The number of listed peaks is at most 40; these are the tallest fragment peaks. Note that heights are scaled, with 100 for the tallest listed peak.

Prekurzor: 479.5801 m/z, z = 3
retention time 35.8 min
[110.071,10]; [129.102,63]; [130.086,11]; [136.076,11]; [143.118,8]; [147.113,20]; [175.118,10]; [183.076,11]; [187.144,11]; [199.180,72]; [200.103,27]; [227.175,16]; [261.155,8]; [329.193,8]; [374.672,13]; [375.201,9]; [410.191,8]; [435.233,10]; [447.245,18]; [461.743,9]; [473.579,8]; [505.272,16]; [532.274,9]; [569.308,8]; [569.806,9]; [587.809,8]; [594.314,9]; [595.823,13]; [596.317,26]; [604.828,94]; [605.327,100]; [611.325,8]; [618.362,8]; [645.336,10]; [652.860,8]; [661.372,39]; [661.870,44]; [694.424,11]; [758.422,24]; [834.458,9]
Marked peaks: y1 +R (175.118); y4 +DSK (505.272); y5 +I (618.362); y10^2+ (596.317); b7^2+ (374.672); b8^2+ +A (410.191); p-18^3+ (473.579); imm H (110.071)
Candidate peptides:
#1 SGTHIHDAIDSKR 0.90
Modified residues: none
Molecular formula: C59H97N21O21
Calculated monoisotopic mass: 1435.7168 Da
Precursor error: +1.2 ppm
Observed mass: 1435.718 Da

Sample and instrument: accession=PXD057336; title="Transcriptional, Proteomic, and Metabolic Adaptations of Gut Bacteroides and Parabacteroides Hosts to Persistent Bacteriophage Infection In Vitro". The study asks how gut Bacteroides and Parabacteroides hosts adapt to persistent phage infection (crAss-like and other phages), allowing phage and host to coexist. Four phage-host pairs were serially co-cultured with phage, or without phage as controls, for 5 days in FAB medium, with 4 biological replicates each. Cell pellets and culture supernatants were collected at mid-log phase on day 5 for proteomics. Digestion protease: trypsin. Fragment spectra were generated by HCD and measured on Orbitrap Exploris 480.